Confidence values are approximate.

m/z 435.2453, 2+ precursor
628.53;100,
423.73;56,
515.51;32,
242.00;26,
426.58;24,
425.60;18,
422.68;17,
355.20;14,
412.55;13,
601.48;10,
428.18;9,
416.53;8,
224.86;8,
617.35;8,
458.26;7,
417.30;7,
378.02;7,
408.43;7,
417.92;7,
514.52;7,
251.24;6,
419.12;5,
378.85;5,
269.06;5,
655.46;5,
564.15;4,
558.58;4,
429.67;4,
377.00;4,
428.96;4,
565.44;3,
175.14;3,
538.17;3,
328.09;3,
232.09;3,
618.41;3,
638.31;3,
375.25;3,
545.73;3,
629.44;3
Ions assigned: 175.14 is y1 +R; 232.09 is y2 +G; 458.26 is y4 +PE; 515.51 is y5 +G; 628.53 is y6 +L; 242.00 is b2 +IQ; 355.20 is b3 +L; 412.55 is b4 +G; 638.31 is b6 +PE; 426.58 is precursor-18^2; 629.44 is y6 13C
Ranking:
- IQLGPEGR 0.99
Modified residues: none; Mass error: -0.7 ppm; Intensity explained: 50%; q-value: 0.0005; Source protein: Kinesin-like protein (Tb06.28P18.680, Q585N4); Precursor neutral mass: 868.476 Da; Residues the ladder does not order: I1-Q2, P5-E6

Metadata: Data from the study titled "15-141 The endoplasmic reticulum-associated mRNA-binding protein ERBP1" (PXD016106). The specimen is from Trypanosoma brucei. The sample: material: bloodstream-form cells, affinity-purified protein complexes; extract: tandem affinity purification eluate. The peptides come from proteins digested with trypsin. The instrument in this experiment was LTQ Orbitrap; ions were fragmented by CID. The fragment scans are low resolution (about ±0.5 m/z).